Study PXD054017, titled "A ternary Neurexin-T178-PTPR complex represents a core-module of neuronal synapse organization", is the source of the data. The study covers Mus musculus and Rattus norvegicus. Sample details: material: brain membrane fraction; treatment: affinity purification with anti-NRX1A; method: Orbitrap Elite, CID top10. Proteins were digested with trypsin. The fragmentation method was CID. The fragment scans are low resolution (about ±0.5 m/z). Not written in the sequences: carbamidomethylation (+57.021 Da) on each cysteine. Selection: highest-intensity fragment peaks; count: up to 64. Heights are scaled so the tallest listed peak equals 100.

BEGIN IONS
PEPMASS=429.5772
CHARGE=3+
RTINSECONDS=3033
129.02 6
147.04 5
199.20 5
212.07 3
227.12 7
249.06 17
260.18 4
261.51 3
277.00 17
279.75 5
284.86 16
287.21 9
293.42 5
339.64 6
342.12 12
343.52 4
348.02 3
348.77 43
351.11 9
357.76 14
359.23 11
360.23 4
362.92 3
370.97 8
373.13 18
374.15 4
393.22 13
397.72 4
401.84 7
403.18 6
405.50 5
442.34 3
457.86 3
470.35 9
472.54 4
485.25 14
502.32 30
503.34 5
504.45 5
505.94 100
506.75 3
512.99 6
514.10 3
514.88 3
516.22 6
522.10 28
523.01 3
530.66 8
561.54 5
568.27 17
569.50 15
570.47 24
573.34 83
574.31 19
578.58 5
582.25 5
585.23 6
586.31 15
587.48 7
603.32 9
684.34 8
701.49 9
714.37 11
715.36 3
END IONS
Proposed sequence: LLEETQAELLK
Chance of being right: 0.99
PTMs: none
Theoretical neutral mass: 1285.7129 Da
Cleavages seen: 8 of 10
Residues the ladder does not order: none
Peak assignments: y1 (147.04) | a2 (199.20) | b2 (227.12) | y2 (260.18) | b5-18^2 (284.86) | y5^2 (287.21) | b6-18^2 (348.77) | y6^2 (351.11) | b6^2 (357.76) | y3 (373.13) | y3 13C (374.15) | y7^2 (401.84) | b4 (485.25) | y4 (502.32) | y4 13C (503.34) | y9^2 (530.66) | b5-18 (568.27) | y5 (573.34) | y5 13C (574.31) | b5 (586.31) | y6-17 (684.34) | y6 (701.49) | b6 (714.37) | b6 13C (715.36)